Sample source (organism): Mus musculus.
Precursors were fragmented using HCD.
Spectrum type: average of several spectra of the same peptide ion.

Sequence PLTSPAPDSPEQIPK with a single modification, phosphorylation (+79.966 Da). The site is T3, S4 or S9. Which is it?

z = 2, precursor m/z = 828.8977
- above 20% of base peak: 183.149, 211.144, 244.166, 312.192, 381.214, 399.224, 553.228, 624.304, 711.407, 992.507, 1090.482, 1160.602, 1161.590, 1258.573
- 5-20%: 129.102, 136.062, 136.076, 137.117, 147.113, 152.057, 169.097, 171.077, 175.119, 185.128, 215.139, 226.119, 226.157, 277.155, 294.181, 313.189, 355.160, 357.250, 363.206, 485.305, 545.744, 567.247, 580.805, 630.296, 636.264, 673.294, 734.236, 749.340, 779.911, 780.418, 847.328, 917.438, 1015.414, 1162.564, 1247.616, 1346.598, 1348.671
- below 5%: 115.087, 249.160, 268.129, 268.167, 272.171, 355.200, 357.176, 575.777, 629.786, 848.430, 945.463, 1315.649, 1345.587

The location is S9: PLTSPAPDS(+79.97)PEQIPK. On the basis of b4 at 399.224, y9 at 1090.482 and y11 at 1258.573, the site that fits is S9, not S4. Ion(s) b3 at 312.192, y9 at 1090.482 and y11 at 1258.573: match for S9, no match for T3.

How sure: 0.99
Ions assigned: y1-H2O 129.102, y1 147.113, PA internal 169.097, a2 183.149, b2 211.144, LT internal 215.139, y2-H2O 226.157, y2 244.166, b3-H2O 294.181, b3 312.192, PEQ internal 355.160, TSPA internal 357.176, y3 357.250, b4-H2O 381.214, b4 399.224, y4 485.305, y9^2 545.744, y11-H3PO4^2 580.805, y11^2 629.786, y6 711.407, PDS(+79.97)PEQ internal 734.236, prec-H3PO4^2 779.911, y7-H3PO4 780.418, b10-H3PO4 945.463, y9-H3PO4 992.507, y9 1090.482, y11-H3PO4 1160.602, y11-H3PO4 13C 1161.590, y12-H3PO4 1247.616, y11 1258.573, b13-H3PO4 1315.649, y13-H3PO4 1348.671